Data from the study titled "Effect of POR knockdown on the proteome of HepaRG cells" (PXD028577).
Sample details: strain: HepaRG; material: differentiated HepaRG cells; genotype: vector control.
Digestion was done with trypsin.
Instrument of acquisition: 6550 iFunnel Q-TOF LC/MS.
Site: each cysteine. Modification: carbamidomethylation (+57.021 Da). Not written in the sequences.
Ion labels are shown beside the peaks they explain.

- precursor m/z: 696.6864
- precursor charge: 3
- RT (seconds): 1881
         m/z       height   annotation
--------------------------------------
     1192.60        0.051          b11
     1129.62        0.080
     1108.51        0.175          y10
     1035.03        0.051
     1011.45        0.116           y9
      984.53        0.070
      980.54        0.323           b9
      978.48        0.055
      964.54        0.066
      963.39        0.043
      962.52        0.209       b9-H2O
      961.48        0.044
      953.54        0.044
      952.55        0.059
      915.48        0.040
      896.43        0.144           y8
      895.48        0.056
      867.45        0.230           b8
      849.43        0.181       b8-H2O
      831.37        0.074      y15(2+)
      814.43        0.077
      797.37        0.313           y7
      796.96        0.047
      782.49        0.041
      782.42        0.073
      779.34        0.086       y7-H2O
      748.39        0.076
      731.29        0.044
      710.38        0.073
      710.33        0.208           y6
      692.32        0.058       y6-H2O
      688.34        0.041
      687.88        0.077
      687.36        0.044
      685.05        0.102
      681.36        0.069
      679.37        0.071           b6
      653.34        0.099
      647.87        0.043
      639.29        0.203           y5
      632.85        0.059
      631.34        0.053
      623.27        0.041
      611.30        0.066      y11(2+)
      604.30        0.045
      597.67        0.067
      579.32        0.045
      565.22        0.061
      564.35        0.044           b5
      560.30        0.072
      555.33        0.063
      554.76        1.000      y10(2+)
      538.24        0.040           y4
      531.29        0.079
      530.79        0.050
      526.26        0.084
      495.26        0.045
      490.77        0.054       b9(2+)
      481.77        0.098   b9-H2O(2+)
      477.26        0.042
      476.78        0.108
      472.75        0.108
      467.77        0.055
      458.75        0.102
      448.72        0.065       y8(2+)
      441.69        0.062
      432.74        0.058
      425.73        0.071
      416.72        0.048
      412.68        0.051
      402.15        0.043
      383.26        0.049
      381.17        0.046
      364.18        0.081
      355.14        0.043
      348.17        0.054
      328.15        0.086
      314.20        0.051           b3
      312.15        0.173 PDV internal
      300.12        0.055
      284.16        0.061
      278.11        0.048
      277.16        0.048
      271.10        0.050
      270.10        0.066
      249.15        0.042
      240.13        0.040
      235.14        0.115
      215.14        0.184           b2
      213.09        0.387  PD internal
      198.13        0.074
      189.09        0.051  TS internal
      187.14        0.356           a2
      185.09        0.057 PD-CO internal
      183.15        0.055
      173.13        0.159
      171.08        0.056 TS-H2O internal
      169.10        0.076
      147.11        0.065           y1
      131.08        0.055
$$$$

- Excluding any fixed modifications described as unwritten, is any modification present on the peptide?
  No reportable modification.

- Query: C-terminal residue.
  K = lysine.

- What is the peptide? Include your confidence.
  TIVLHDTSLPDVSATDFEK, confident

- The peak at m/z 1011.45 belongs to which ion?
  Ion: y9. m/z: 1011.45. Corresponds to the last 9 residues (DVSATDFEK), charge 1+.

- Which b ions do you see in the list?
  b2, b3, b5, b6, b8, b9 and b11.